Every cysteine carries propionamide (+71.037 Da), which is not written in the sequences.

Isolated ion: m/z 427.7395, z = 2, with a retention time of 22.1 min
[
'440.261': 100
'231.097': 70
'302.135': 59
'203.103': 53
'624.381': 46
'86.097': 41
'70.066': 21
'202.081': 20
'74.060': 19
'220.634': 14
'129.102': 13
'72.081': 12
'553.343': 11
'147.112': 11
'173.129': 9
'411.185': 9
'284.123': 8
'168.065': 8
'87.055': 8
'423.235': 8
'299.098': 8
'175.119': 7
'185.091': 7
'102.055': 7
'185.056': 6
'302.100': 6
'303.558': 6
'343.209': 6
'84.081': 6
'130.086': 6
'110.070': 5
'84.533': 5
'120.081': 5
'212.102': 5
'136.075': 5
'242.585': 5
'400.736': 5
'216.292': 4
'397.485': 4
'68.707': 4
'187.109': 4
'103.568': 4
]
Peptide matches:
#1 TEALPPAR, probability 0.99
Modifications: none
Elemental formula: C37H63N11O12
Monoisotopic mass: 853.4658 Da
Precursor error: -1.5 ppm
Bonds covered: 5 of 7
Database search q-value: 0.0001
Protein match: NADH dehydrogenase [ubiquinone] 1 beta subcomplex subunit 9 (NDUFB9, Q02369)
Assignments: {"175.12": "y_1", "343.21": "y_3", "440.26": "y_4", "220.63": "y_4²⁺", "553.34": "y_5", "624.38": "y_6", "231.10": "b_2", "302.14": "b_3", "423.24": "y_4-NH3", "284.12": "b_3-H2O", "74.06": "a_1", "203.10": "a_2", "70.07": "imm(P)", "86.10": "imm(L/I)", "102.06": "imm(E)"}

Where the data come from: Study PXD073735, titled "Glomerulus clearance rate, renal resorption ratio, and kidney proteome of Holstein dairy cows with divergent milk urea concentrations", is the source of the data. Sampled organism(s): Bos taurus. Experimental condition: strain: German Holstein; material: kidney cortex and medulla; medium: total mixed ration, 15% crude protein. The peptides come from proteins digested with trypsin. MS/MS acquired on Q Exactive HF.